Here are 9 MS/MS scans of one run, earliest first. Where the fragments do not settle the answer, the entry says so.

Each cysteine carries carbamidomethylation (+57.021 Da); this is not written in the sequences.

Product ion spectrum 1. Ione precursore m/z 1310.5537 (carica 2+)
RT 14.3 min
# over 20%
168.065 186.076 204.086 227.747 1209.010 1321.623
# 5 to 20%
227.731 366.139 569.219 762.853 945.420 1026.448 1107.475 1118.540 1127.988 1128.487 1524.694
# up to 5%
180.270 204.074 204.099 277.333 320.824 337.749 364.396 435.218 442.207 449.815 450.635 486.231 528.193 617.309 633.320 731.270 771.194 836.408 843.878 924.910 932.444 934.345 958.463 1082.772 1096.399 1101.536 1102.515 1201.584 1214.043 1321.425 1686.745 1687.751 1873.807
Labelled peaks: y4+ at 435.22 | y6+ +PT at 633.32 | y9+ +GQN at 932.44 | b5+ at 486.23 | HexNAc-2H2O at 168.07 | HexNAc-H2O at 186.08 | HexNAc at 204.09 | HexHexNAc at 366.14 | Hex2HexNAc at 528.19 | Y2++ at 762.85 | Y3++ at 843.88 | Y4++ at 924.91 | Y0+ at 1118.54 | Y1+ at 1321.62 | Y2+ at 1524.69 | Y3+ at 1686.75 | Y3+ iso1 at 1687.75
Candidate: VSGQNPTSSN(+1501.56)K [90%]

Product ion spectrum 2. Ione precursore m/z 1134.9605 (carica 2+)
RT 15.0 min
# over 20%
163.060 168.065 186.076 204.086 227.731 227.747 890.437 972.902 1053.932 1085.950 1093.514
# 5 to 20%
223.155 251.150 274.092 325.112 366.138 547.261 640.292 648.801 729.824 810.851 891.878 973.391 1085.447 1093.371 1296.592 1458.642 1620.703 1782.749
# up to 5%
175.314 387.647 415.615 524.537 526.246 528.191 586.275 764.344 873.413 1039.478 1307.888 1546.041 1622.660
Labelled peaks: y4+ at 526.25 | y5+ +N at 640.29 | b2+ +HI at 251.15 | a2+ at 223.16 | HexNAc-2H2O at 168.07 | HexNAc-H2O at 186.08 | HexNAc at 204.09 | HexHexNAc at 366.14 | Hex2HexNAc at 528.19 | Y1++ at 547.26 | Y2++ at 648.80 | Y3++ at 729.82 | Y4++ at 810.85 | Y0+ at 890.44 | Y5++ at 891.88 | Y1+ at 1093.51 | Y2+ at 1296.59 | Y3+ at 1458.64 | Y4+ at 1620.70 | Y5+ at 1782.75
Candidate: HIN(+1378.48)ESYK [90%]

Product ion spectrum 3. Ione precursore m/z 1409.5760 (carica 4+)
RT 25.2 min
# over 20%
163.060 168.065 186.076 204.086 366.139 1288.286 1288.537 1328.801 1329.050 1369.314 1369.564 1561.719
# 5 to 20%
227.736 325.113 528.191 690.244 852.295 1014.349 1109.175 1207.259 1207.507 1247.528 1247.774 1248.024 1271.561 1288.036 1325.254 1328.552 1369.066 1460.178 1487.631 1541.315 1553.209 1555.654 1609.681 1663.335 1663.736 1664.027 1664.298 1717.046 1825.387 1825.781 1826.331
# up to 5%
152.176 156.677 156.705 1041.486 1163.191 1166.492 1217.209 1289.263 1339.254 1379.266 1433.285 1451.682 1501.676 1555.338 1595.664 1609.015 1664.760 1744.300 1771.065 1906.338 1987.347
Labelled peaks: nothing assigned
Candidate: no confident match

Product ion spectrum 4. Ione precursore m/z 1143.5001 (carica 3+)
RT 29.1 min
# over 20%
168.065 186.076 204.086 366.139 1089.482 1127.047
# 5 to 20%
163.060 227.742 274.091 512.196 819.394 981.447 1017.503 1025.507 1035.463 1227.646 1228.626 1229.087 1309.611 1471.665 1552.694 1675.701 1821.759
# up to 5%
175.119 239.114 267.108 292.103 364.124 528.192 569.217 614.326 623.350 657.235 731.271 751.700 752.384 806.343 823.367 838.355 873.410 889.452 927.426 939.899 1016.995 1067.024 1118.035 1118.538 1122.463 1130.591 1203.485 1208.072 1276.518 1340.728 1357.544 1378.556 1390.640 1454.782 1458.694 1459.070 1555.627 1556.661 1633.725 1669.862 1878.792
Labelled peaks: y1+ +R at 175.12 | y5+ at 623.35 | y7+ +HE at 889.45 | y8+ +Q at 1017.50 | y9+ +I at 1130.59 | y10+ +P at 1227.65 | y10++ at 614.33 | y11+ +L at 1340.73 | y12+ +N at 1454.78 | y14+ +NT at 1669.86 | b2+ +HE at 267.11 | b7+ at 823.37 | b3-NH3+ at 364.12 | b7-NH3+ at 806.34 | a2+ at 239.11 | HexNAc-2H2O at 168.07 | HexNAc-H2O at 186.08 | HexNAc at 204.09 | HexHexNAc at 366.14 | Hex2HexNAc at 528.19 | Y1+++ at 751.70 | Y2+++ at 819.39 | Y3+++ at 873.41 | Y4+++ at 927.43 | Y5+++ at 981.45 | Y0++ at 1025.51 | Y1++ at 1127.05 | Y3++ at 1309.61 | Y4++ at 1390.64 | Y5++ at 1471.67
Candidate: HENNTNLPIQHEFSLTR plus an N-glycan near 1378 Da; its composition is open [90%]

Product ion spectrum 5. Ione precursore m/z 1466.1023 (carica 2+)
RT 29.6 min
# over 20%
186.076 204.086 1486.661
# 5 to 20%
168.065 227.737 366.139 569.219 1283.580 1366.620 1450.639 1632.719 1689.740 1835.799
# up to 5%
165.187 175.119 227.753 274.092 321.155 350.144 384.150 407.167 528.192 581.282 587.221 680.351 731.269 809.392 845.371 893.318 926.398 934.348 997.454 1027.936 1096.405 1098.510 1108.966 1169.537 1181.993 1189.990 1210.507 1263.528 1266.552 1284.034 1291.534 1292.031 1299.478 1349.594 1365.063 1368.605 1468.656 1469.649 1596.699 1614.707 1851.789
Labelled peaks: y1+ +R at 175.12 | y4+ +GWY at 581.28 | y5+ +V at 680.35 | y6+ +E at 809.39 | y8+ +GM at 997.45 | y9+ +T at 1098.51 | y10+ +A at 1169.54 | y2-NH3+ at 321.16 | HexNAc-2H2O at 168.07 | HexNAc-H2O at 186.08 | HexNAc at 204.09 | HexHexNAc at 366.14 | Hex2HexNAc at 528.19 | Y2++ at 845.37 | Y3++ at 926.40 | Y0+ at 1283.58 | Y1+ at 1486.66 | Y1+Fuc+ at 1632.72 | Y2+ at 1689.74 | Y2+Fuc+ at 1835.80 | Y3+ at 1851.79
Candidate: N(+1647.61)ATGMEVGWYR [90%]

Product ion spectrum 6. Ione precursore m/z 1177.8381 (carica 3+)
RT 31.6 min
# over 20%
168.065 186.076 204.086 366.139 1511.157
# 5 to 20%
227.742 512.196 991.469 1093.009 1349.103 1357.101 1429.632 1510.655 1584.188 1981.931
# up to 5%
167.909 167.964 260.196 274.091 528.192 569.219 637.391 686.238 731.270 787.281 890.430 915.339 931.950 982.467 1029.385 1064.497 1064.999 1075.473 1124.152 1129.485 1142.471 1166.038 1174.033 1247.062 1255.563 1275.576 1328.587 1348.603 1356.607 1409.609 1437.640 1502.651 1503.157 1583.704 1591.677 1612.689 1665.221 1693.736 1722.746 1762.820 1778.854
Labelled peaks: y2+ +LK at 260.20 | y5+ +TYL at 637.39 | b5+ at 686.24 | b6+ +T at 787.28 | b7+ +Q at 915.34 | b8+ +N at 1029.39 | b9+ +I at 1142.47 | HexNAc-2H2O at 168.07 | HexNAc-H2O at 186.08 | HexNAc at 204.09 | HexHexNAc at 366.14 | HexHexNAcFuc at 512.20 | Hex2HexNAc at 528.19 | Y1++ at 991.47 | Y1+Fuc++ at 1064.50 | Y2++ at 1093.01 | Y2+Fuc++ at 1166.04 | Y3++ at 1174.03 | Y0+ at 1778.85 | Y1+ at 1981.93
Candidate: WSCDHTQNITYLLK, glycosylated (about 1753 Da of glycan, composition uncertain) [90%]

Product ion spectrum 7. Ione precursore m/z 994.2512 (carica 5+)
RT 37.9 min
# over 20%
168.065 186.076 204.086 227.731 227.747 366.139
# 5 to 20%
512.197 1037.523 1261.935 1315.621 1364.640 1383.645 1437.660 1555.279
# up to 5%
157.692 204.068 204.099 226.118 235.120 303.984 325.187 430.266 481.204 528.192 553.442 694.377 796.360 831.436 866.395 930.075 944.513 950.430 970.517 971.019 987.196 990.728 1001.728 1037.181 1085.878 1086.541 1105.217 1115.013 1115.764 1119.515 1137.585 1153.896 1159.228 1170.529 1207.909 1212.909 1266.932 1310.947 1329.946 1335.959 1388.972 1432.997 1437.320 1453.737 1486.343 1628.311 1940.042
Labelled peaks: y4+ at 430.27 | y6+ +YT at 694.38 | y7+ +H at 831.44 | y8+ +I at 944.51 | y17+ at 1940.04 | y17++ at 970.52 | b4+ at 481.20 | b8+ at 866.40 | HexNAc-2H2O at 168.07 | HexNAc-H2O at 186.08 | HexNAc at 204.09 | HexHexNAc at 366.14 | HexHexNAcFuc at 512.20 | Hex2HexNAc at 528.19 | Y1+++ at 1037.18 | Y1+Fuc+++ at 1085.88 | Y4+++ at 1212.91 | Y5+++ at 1266.93 | Y0++ at 1453.74 | Y1++ at 1555.28 | Y1+Fuc++ at 1628.31 | internal-PQ at 226.12 | internal-PQV at 325.19 | y17++ iso1 at 971.02 | Y1+++ iso1 at 1037.52
Candidate: VDHESLNATPQVAMQVLEIHYTPSVK, glycosylated (about 2061 Da of glycan, composition uncertain) [90%]

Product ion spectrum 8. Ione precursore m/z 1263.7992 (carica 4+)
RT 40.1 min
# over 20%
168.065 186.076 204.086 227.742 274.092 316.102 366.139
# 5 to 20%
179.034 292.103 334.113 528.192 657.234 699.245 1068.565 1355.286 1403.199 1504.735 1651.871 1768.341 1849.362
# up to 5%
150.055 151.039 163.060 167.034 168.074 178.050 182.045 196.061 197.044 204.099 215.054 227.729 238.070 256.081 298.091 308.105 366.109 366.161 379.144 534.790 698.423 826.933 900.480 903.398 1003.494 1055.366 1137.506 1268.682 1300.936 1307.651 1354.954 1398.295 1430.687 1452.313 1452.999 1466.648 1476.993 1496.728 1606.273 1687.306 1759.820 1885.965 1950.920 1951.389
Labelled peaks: y6+ at 698.42 | y8+ +SD at 900.48 | y10+ +PA at 1068.57 | y10++ at 534.79 | y12+ +SL at 1268.68 | y16+ at 1651.87 | y18+ +SF at 1885.97 | b2+ +CF at 308.11 | b3+ +A at 379.14 | b8-NH3+ at 903.40 | b10-NH3+ at 1137.51 | HexNAc-2H2O at 168.07 | HexNAc-H2O at 186.08 | HexNAc at 204.09 | NeuAc-H2O at 274.09 | NeuAc at 292.10 | HexHexNAc at 366.14 | Hex2HexNAc at 528.19 | HexHexNAcNeuAc at 657.23 | Y1+++ at 1003.49 | Y0++ at 1403.20 | Y1++ at 1504.74 | Y2++ at 1606.27 | Y3++ at 1687.31 | Y4++ at 1768.34 | Y5++ at 1849.36
Candidate: CFANTVN(+2245.80)LSFPSAQSLPASDTHLTVK at M+1 [90%]

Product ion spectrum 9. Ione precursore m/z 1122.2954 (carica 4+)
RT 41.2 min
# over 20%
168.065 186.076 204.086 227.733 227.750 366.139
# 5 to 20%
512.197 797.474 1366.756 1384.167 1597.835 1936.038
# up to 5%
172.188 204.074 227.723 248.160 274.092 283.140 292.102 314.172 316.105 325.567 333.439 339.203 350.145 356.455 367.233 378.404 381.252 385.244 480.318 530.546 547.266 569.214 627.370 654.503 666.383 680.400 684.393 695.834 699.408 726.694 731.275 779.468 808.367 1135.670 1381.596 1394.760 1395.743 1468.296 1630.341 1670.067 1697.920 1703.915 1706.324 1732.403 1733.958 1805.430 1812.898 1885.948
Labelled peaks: y2+ +TK at 248.16 | y13+ at 1394.76 | b4+ at 385.24 | b6+ +LE at 627.37 | b7+ +G at 684.39 | b8+ +I at 797.47 | b12+ at 1135.67 | b4-H2O+ at 367.23 | b5-H2O+ at 480.32 | b7-H2O+ at 666.38 | b8-H2O+ at 779.47 | b18-NH3+ at 1697.92 | HexNAc-2H2O at 168.07 | HexNAc-H2O at 186.08 | HexNAc at 204.09 | HexHexNAc at 366.14 | HexHexNAcFuc at 512.20 | Y1++ at 1366.76 | Y2++ at 1468.30 | Y4++ at 1630.34 | internal-PGQ at 283.14 | internal-AEL at 314.17 | internal-GIPA at 339.20
Candidate: ALVTLEGIPAAVPGQPAELQLNVTK with an N-glycan of about 1956 Da, composition not settled, taking the precursor as the M+1 isotope peak [90%]

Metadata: The digesting enzyme was trypsin. Fragmentation type: HCD.